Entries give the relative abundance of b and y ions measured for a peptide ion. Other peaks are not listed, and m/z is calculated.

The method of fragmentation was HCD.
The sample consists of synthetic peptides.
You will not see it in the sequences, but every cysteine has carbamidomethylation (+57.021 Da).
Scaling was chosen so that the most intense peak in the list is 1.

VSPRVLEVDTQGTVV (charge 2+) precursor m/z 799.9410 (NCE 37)
1412.774 ... 0.023 "y13",
1382.727 ... 0.055 "b13",
1281.680 ... 0.120 "b12",
1224.658 ... 0.133 "b11",
1096.600 ... 0.247 "b10",
995.552 ... 1.000 "b9",
880.525 ... 0.422 "b8",
781.457 ... 0.769 "b7",
652.414 ... 0.243 "b6",
641.344 ... 0.073 "b12²⁺",
604.330 ... 0.023 "y6",
548.803 ... 0.080 "b10²⁺",
539.330 ... 0.074 "b5",
498.280 ... 0.044 "b9²⁺",
440.766 ... 0.014 "b8²⁺",
440.262 ... 0.114 "b4",
391.232 ... 0.047 "b7²⁺",
284.160 ... 0.016 "b3",
217.155 ... 0.263 "y2",
187.108 ... 0.184 "b2",
118.086 ... 0.027 "y1"

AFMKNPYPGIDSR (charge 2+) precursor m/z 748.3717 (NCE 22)
1234.593 ... 0.164 "b11",
1018.495 ... 0.723 "y9",
904.452 ... 1.000 "y8",
852.407 ... 0.216 "b7",
644.336 ... 0.342 "y6",
639.319 ... 0.203 "y11²⁺",
592.291 ... 0.556 "b5",
573.799 ... 0.286 "y10²⁺",
478.248 ... 0.208 "b4",
377.178 ... 0.120 "y3",
350.153 ... 0.137 "b3",
262.151 ... 0.235 "y2",
219.113 ... 0.139 "b2",
175.119 ... 0.094 "y1"

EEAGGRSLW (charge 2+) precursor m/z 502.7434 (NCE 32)
875.437 ... 0.061 "y8",
800.390 ... 0.069 "b8",
746.394 ... 1.000 "y7",
687.306 ... 0.026 "b7",
675.357 ... 0.820 "y6",
618.336 ... 0.201 "y5",
561.314 ... 0.035 "y4",
373.701 ... 0.031 "y7²⁺",
338.182 ... 0.020 "y6²⁺",
318.181 ... 0.018 "y2",
259.092 ... 0.159 "b2",
205.097 ... 0.318 "y1"

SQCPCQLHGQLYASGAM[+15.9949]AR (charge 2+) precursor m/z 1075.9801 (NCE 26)
1543.678 ... 0.065 "b13",
1472.641 ... 0.074 "b12",
1390.690 ... 0.095 "y13",
1309.578 ... 0.084 "b11",
1277.606 ... 0.402 "y12",
1196.494 ... 0.066 "b10",
1140.547 ... 0.511 "y11",
1011.414 ... 0.391 "b8",
968.435 ... 0.620 "y17²⁺",
955.467 ... 0.077 "y9",
888.419 ... 1.000 "y16²⁺",
874.355 ... 0.199 "b7",
842.383 ... 0.175 "y8",
679.319 ... 0.226 "y7",
608.282 ... 0.225 "y6",
521.250 ... 0.083 "y5",
376.129 ... 0.076 "b3",
175.119 ... 0.044 "y1"

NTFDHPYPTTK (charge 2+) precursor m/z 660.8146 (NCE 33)
1206.579 ... 0.022 "y10",
1105.531 ... 0.210 "y9",
1073.469 ... 0.057 "b9",
972.421 ... 0.019 "b8",
958.463 ... 0.198 "y8",
875.368 ... 0.295 "b7",
843.436 ... 0.217 "y7",
712.305 ... 0.082 "b6",
706.377 ... 0.993 "y6",
615.252 ... 0.386 "b5",
609.324 ... 0.190 "y5",
603.793 ... 0.164 "y10²⁺",
553.269 ... 0.148 "y9²⁺",
479.735 ... 0.040 "y8²⁺",
478.193 ... 0.109 "b4",
446.261 ... 1.000 "y4",
438.188 ... 0.013 "b7²⁺",
422.222 ... 0.134 "y7²⁺",
363.166 ... 0.045 "b3",
349.208 ... 0.112 "y3",
248.160 ... 0.431 "y2",
216.098 ... 0.366 "b2",
147.113 ... 0.366 "y1"

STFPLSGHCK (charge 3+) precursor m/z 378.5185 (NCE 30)
798.393 ... 0.347 "y7",
701.340 ... 0.708 "y6",
588.256 ... 1.000 "y5",
501.224 ... 0.203 "y4",
473.234 ... 0.069 "y8²⁺",
444.202 ... 0.148 "y3",
433.208 ... 0.012 "b4",
399.700 ... 0.973 "y7²⁺",
351.174 ... 0.053 "y6²⁺",
307.143 ... 0.365 "y2",
294.632 ... 0.034 "y5²⁺",
251.116 ... 0.011 "y4²⁺",
222.605 ... 0.010 "y3²⁺",
189.087 ... 0.256 "b2",
147.113 ... 0.126 "y1"

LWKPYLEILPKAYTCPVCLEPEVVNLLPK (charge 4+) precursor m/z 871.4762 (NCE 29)
1410.766 ... 0.118 "y12",
1250.735 ... 0.107 "y11",
1238.144 ... 0.128 "b20²⁺",
1156.677 ... 0.196 "b9",
1137.651 ... 0.152 "y10",
1117.081 ... 0.144 "b18²⁺",
1043.592 ... 0.178 "b8",
1037.066 ... 0.329 "b17²⁺",
1008.609 ... 1.000 "y9",
939.005 ... 0.513 "b15²⁺",
930.508 ... 0.114 "b7",
911.556 ... 0.065 "y8",
858.990 ... 0.105 "b14²⁺",
801.466 ... 0.058 "b6",
782.513 ... 0.056 "y7",
705.887 ... 0.030 "y12²⁺",
683.445 ... 0.094 "y6",
584.377 ... 0.043 "y5",
578.842 ... 0.056 "b9²⁺",
569.329 ... 0.037 "y10²⁺",
522.300 ... 0.075 "b8²⁺",
504.808 ... 0.612 "y9²⁺",
428.266 ... 0.047 "b3",
357.250 ... 0.076 "y3",
300.171 ... 0.170 "b2",
244.166 ... 0.262 "y2",
147.113 ... 0.054 "y1"

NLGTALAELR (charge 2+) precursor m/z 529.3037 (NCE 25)
943.557 ... 0.008 "y9",
883.488 ... 0.001 "b9",
830.473 ... 1.000 "y8",
773.452 ... 0.155 "y7",
770.404 ... 0.004 "b8",
672.404 ... 0.222 "y6",
641.362 ... 0.005 "b7",
601.367 ... 0.177 "y5",
570.325 ... 0.014 "b6",
488.283 ... 0.156 "y4",
472.282 ... 0.030 "y9²⁺",
457.241 ... 0.021 "b5",
417.246 ... 0.048 "y3",
415.740 ... 0.004 "y8²⁺",
387.229 ... 0.006 "y7²⁺",
386.203 ... 0.062 "b4",
336.706 ... 0.002 "y6²⁺",
301.187 ... 0.002 "y5²⁺",
288.203 ... 0.060 "y2",
285.156 ... 0.072 "b3",
228.134 ... 0.470 "b2",
175.119 ... 0.026 "y1"

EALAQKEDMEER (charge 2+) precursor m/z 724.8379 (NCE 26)
1145.514 ... 0.111 "b10",
1135.505 ... 0.660 "y9",
1064.468 ... 0.710 "y8",
936.409 ... 1.000 "y7",
885.431 ... 0.271 "b8",
808.314 ... 0.966 "y6",
679.272 ... 0.396 "y5",
660.317 ... 0.862 "y11²⁺",
624.798 ... 0.878 "y10²⁺",
568.256 ... 0.817 "y9²⁺",
564.245 ... 0.466 "y4",
532.737 ... 0.134 "y8²⁺",
513.267 ... 0.075 "b5",
385.208 ... 0.260 "b4",
314.171 ... 0.612 "b3",
304.162 ... 0.581 "y2",
201.087 ... 0.436 "b2",
175.119 ... 0.546 "y1"

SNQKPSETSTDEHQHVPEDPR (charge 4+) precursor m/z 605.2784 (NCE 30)
903.406 ... 0.105 "b16²⁺",
853.872 ... 0.099 "b15²⁺",
824.372 ... 0.038 "y14²⁺",
785.342 ... 0.028 "b14²⁺",
771.363 ... 0.068 "b7",
716.314 ... 0.193 "b19³⁺",
679.808 ... 0.023 "y11²⁺",
613.294 ... 0.233 "y5",
602.607 ... 0.036 "b16³⁺",
569.584 ... 0.055 "b15³⁺",
516.241 ... 0.030 "y4",
516.234 ... 0.030 "y13³⁺",
458.236 ... 0.079 "b4",
387.199 ... 0.017 "y3",
330.141 ... 0.019 "b3",
307.151 ... 0.046 "y5²⁺",
272.172 ... 1.000 "y2",
202.082 ... 0.053 "b2",
175.119 ... 0.034 "y1"

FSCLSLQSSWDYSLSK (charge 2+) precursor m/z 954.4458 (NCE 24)
1513.753 ... 0.138 "y13",
1400.669 ... 0.662 "y12",
1313.637 ... 0.385 "y11",
1200.553 ... 0.687 "y10",
1072.495 ... 1.000 "y9",
985.463 ... 0.464 "y8",
923.429 ... 0.139 "b8",
898.430 ... 0.226 "y7",
837.396 ... 0.360 "y14²⁺",
836.397 ... 0.206 "b7",
712.351 ... 0.233 "y6",
708.339 ... 0.205 "b6",
597.324 ... 0.192 "y5",
595.254 ... 0.233 "b5",
508.222 ... 0.264 "b4",
434.261 ... 0.405 "y4",
395.138 ... 0.432 "b3",
347.229 ... 0.170 "y3",
235.108 ... 0.036 "b2",
234.145 ... 0.267 "y2",
147.113 ... 0.053 "y1"

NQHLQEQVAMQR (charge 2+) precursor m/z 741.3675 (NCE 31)
1239.626 ... 0.412 "y10",
1102.567 ... 0.694 "y9",
989.483 ... 0.876 "y8",
861.425 ... 0.289 "y7",
620.317 ... 1.000 "y10²⁺",
493.252 ... 0.223 "b4",
380.168 ... 0.275 "b3",
175.119 ... 0.279 "y1"

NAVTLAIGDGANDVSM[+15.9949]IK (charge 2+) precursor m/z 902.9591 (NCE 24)
1658.805 ... 0.013 "b17",
1619.831 ... 0.014 "y16",
1545.721 ... 0.011 "b16",
1520.762 ... 0.203 "y15",
1419.715 ... 0.122 "y14",
1398.686 ... 0.010 "b15",
1311.654 ... 0.029 "b14",
1306.631 ... 0.374 "y13",
1235.594 ... 0.462 "y12",
1212.585 ... 0.012 "b13",
1122.510 ... 1.000 "y11",
1097.559 ... 0.005 "b12",
1065.488 ... 0.176 "y10",
983.516 ... 0.019 "b11",
950.461 ... 0.181 "y9",
912.479 ... 0.013 "b10",
893.440 ... 0.050 "y8",
855.457 ... 0.030 "b9",
822.403 ... 0.081 "y7",
810.419 ... 0.020 "y16²⁺",
760.885 ... 0.051 "y15²⁺",
740.430 ... 0.042 "b8",
710.361 ... 0.017 "y14²⁺",
708.360 ... 0.025 "y6",
683.409 ... 0.185 "b7",
653.819 ... 0.013 "y13²⁺",
618.300 ... 0.020 "y12²⁺",
593.333 ... 0.045 "y5",
570.325 ... 0.357 "b6",
499.287 ... 0.079 "b5",
494.264 ... 0.133 "y4",
407.232 ... 0.033 "y3",
386.203 ... 0.114 "b4",
285.156 ... 0.182 "b3",
260.197 ... 0.036 "y2",
186.087 ... 0.064 "b2",
147.113 ... 0.046 "y1"